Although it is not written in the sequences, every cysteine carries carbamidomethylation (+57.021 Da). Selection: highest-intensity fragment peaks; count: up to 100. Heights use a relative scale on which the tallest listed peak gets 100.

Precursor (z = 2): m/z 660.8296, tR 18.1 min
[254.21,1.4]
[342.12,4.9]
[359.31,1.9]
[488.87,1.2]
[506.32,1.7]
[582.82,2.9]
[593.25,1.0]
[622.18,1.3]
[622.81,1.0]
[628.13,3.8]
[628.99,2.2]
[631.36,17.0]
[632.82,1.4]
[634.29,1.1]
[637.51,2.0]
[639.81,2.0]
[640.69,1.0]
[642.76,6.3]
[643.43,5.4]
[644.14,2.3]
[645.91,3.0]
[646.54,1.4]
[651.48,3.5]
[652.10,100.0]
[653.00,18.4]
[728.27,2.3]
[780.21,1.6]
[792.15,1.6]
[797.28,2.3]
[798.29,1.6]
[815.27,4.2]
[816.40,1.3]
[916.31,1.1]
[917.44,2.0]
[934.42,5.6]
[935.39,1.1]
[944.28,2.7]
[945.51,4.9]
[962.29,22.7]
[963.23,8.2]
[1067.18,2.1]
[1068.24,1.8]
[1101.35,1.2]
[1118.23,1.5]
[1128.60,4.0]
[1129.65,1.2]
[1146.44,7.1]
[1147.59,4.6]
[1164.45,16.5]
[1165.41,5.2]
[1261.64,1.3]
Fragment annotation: 593.25 y5 | 1164.45 y12 | 582.82 y12++ | 728.27 b8 | 815.27 b9 +S | 962.29 b10 +F | 342.12 y3-NH3 | 797.28 b9-H2O | 944.28 b10-H2O | 934.42 a10 | 652.10 precursor-H2O++ | 816.40 b9 isotope | 963.23 b10 isotope | 1165.41 y12 isotope
Interpretation: RPGSMGAASFPSR, probability 99%
Formula: C55H89N19O17S | Precursor error: +3.2 ppm | Intensity explained: 60% | Bond coverage: 4 of 12 | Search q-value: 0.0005 | Protein match: Large ribosomal subunit protein uL3 (rplC, A0A2T5IPA3) | Observed mass: 1319.645 Da

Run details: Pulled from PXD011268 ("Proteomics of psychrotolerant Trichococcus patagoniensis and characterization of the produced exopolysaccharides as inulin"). The biological source of the sample is Trichococcus patagoniensis. The proteins underwent trypsin digestion. Acquired on LTQ Orbitrap with CID. Expect fragment mass errors of up to 0.5 m/z.